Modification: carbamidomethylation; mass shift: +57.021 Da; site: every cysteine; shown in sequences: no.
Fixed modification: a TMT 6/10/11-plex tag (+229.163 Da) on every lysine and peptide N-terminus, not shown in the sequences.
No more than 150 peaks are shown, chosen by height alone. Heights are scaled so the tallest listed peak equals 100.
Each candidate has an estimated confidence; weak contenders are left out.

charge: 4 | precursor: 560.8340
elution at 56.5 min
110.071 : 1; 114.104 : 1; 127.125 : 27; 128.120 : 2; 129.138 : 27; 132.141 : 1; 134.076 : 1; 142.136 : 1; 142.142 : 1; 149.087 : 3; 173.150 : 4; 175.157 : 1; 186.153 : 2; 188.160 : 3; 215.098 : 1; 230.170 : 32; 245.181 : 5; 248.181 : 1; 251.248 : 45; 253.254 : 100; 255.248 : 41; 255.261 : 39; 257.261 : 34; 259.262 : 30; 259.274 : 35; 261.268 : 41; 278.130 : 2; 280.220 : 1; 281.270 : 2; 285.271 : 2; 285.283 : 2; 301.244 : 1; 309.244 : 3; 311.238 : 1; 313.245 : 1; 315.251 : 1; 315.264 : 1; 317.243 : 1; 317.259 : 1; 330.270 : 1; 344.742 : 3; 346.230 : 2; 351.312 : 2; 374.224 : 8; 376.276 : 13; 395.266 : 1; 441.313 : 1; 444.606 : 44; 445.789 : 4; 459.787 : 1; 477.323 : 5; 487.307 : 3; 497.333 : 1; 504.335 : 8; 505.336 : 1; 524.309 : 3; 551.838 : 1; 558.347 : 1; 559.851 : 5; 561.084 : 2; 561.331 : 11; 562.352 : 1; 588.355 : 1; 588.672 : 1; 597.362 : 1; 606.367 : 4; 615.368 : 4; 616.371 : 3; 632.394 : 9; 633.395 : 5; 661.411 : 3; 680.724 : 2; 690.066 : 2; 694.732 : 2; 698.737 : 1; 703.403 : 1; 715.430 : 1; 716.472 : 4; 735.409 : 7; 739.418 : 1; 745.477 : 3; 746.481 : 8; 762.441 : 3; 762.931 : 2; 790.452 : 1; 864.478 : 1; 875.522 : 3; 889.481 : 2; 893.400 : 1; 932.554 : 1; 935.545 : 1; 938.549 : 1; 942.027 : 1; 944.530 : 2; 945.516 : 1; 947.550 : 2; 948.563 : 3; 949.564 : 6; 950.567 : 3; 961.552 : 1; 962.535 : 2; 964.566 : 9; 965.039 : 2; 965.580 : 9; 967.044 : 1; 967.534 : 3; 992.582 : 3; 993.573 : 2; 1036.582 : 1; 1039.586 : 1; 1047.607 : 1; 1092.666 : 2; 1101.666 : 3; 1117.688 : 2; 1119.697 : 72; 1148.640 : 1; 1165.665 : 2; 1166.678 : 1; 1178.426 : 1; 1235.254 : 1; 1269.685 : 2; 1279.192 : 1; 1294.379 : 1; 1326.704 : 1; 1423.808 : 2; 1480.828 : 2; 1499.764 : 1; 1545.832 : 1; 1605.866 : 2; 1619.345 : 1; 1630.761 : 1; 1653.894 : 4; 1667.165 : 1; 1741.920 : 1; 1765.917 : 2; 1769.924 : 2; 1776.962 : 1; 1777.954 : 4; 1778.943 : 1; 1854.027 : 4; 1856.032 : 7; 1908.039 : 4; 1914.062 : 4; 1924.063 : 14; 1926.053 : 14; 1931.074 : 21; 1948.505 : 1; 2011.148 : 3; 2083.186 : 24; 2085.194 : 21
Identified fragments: y1 at 376.276 | y2 at 477.323 | y3 at 606.367 | y4 at 735.409 | y5 at 1092.666 | y6 2+ at 597.362 | y8 at 1423.808 | y9 2+ at 762.931 | y10 at 1653.894 | b2 at 716.472 | b4 2+ at 459.787 | b5 at 1047.607 | b5 2+ at 524.309 | b9 3+ at 588.672 | y3-H2O at 588.355 | y8-H2O 2+ at 703.403 | tag ion at 230.170 | tag reporter at 127.125 | tag reporter at 129.138
Candidate peptides:
- KETTETKEETK | 0.90
PTMs: only the fixed ones; Monoisotopic mass: 2239.3083 Da; Precursor error: -0.6 ppm; Intensity explained: 14%; Protein match: Histone deacetylase (MGAL_10B094344, A0A8B6CG13)

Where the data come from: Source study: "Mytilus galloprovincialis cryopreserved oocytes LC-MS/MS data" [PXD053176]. Organism(s): Mytilus galloprovincialis. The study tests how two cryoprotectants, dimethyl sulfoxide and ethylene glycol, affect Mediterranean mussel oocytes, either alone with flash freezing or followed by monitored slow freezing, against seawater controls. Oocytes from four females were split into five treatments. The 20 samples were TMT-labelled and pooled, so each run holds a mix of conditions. Sample conditions: material: oocytes; multiplexed conditions: seawater control, DMSO 1.5 M, ethylene glycol 1.5 M, each cryoprotectant with flash freezing or monitored slow freezing; fraction: 4. The sample was digested using trypsin. For these measurements the instrument was LTQ Orbitrap Elite.